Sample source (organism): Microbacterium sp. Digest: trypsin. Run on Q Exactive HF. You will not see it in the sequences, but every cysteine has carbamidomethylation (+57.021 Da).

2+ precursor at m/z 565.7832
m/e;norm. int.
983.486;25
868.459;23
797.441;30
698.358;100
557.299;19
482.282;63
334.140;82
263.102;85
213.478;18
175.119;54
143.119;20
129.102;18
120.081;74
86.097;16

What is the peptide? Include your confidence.
FDAVTDHAVR
Probability: 99%

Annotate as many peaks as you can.
175.119 → y1
482.282 → y4
698.358 → y6
868.459 → y8
983.486 → y9
263.102 → b2
334.140 → b3
120.081 → imm(F)

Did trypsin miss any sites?
None present.

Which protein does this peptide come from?
Histidinol dehydrogenase (hisD, A0AAJ5VDN9, Microbacterium maritypicum), residues 56 to 65.

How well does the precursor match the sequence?
Error +0.2 ppm vs. calculated m/z 565.7831.

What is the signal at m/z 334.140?
The annotation at m/z 334.140 is b3, which stands for the first 3 residues (FDA), charge 1+.